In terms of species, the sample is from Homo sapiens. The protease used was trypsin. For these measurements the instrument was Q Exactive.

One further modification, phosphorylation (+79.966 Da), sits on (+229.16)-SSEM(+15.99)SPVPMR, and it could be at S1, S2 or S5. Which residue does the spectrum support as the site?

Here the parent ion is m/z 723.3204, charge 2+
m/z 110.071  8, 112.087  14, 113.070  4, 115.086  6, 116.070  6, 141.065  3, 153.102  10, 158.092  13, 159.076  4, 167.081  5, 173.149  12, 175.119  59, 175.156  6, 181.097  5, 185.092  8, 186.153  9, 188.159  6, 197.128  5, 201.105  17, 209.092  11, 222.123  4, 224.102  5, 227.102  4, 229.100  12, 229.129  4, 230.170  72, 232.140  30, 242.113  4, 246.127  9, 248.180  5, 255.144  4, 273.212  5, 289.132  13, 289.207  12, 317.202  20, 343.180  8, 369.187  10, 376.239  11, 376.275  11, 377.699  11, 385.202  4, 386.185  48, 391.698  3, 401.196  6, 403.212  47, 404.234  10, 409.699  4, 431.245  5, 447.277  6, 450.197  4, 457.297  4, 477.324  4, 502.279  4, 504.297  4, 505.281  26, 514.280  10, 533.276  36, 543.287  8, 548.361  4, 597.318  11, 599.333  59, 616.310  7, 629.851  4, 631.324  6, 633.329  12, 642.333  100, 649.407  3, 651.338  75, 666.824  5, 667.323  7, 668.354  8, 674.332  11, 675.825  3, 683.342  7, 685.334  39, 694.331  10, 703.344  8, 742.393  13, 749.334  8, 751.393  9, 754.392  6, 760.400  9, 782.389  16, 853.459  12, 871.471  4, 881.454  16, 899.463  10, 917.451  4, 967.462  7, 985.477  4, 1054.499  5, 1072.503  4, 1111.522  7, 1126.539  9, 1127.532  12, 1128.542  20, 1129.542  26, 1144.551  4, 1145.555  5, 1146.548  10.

The modification sits at S5, so the peptide is (+229.16)-SSEM(+15.99)S(+79.97)PVPMR. Fits S5, not S2: b2 at 404.234 and b3 at 533.276. The modification must be on S5, not on S1, to fit b1 at 317.202, b2 at 404.234 and b3 at 533.276.

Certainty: 99%
Peaks accounted for:
y1	175.119
y3	403.212
y4	502.279
y5	599.333
b1	317.202
b2	404.234
b3	533.276
y1-NH3	158.092
y2-NH3	289.132
y3-H2O	385.202
y3-NH3	386.185
y6-H3PO4	668.354
b4-CH4SO	616.310
b5-H3PO4	749.334
a1	289.207
a2	376.239
a3	505.281
precursor-H3PO4^2+	674.332
imm(R-NH3)	112.087
cleaved tag	230.170